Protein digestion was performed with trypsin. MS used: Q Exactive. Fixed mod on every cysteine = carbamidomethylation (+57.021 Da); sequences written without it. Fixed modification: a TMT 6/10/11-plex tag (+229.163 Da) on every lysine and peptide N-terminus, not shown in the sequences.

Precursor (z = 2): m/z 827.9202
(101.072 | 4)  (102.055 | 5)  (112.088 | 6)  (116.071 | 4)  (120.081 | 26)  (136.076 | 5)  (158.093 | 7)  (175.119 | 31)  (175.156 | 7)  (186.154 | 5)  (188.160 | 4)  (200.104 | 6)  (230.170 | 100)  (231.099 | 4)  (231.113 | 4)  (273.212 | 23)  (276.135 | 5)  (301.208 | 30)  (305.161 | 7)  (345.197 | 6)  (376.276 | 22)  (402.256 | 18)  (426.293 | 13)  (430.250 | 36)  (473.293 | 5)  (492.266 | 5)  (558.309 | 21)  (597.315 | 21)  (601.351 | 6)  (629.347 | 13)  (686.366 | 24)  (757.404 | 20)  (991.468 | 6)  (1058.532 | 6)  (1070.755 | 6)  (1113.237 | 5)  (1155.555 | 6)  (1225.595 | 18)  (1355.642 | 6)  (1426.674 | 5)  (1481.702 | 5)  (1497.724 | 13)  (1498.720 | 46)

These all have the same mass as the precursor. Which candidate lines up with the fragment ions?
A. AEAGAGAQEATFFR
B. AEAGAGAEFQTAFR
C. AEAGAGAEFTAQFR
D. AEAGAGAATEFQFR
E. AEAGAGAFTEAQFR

AEAGAGAATEFQFR (D). Per candidate, the matched b and y ions number 8 for A, 8 for B, 8 for C, 10 for D and 8 for E.

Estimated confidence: secure
Peak identities:
101.072 immonium Q
102.055 immonium E
112.088 immonium R-NH3
120.081 immonium F
158.093 y1-NH3
175.119 y1
200.104 int(AGA)
230.170 tag ion
231.099 int(TE)
273.212 a1
276.135 int(FQ)
301.208 b1
305.161 y2-NH3
402.256 a2
430.250 b2
473.293 a3
558.309 b4
597.315 y4
601.351 a5
629.347 b5
686.366 b6
757.404 b7
1058.532 b10
1225.595 y12